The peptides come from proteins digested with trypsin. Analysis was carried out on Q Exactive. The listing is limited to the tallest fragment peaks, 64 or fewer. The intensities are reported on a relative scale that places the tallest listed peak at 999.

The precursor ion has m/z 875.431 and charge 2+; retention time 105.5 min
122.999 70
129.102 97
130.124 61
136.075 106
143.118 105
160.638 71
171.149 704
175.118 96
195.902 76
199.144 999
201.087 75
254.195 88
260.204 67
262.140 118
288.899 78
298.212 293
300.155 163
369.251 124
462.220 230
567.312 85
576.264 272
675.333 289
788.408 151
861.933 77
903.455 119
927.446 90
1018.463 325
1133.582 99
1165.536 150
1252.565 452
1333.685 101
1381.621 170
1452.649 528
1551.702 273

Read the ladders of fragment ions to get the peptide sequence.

For the precursor at m/z 875.431 in charge state 2+, the neutral mass is 1748.847 Da.

y series read C-terminus first; origin at water plus a proton (19.018):
y2 262.140: +243.122 = perhaps D + K, or R + S (order unknown)
y4 462.220: +200.080 = perhaps A + E (order unknown)
y5 576.264: +114.044 = N
y6 675.333: +99.069 = V
y7 788.408: +113.075 = L/I
y9 1018.463: +230.055 = possibly D + D
y10 1165.536: +147.073 = F
y11 1252.565: +87.029 = S
y12 1381.621: +129.056 = E
y13 1452.649: +71.028 = A
y14 1551.702: +99.053 = V
MH+ minus the last y ion: 198.15 = possibly V + V

In the b series, reading runs from the N-terminus and begins at a proton (1.007):
b2 199.144: +198.137 = possibly V + V
b3 298.212: +99.068 = V
b4 369.251: +71.039 = A

Reading, N- to C-terminus: [198.137 Da]VAESF[230.055 Da]LVN[200.080 Da][243.122 Da] (unresolved stretches are given as masses). Leu and Ile weigh the same, so both are written L.

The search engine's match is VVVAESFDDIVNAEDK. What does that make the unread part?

- VV: calculated 198.137, observed 198.137
- DD: calculated 230.054, observed 230.055
- AE: calculated 200.080, observed 200.080
- DK: calculated 243.122, observed 243.122
Total: 1748.847 Da calculated, 1748.847 Da from the precursor.

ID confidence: near certain, 99%
Peak identities: 129.10 is y1-H2O, 171.15 is a2, 199.14 is b2, 201.09 is internal AE, 262.14 is y2, 298.21 is b3, 300.16 is internal VAE, 369.25 is b4, 462.22 is y4, 567.31 is b6-H2O, 576.26 is y5, 675.33 is y6, 788.41 is y7, 903.46 is y8, 1018.46 is y9, 1165.54 is y10, 1252.57 is y11, 1381.62 is y12, 1452.65 is y13, 1551.70 is y14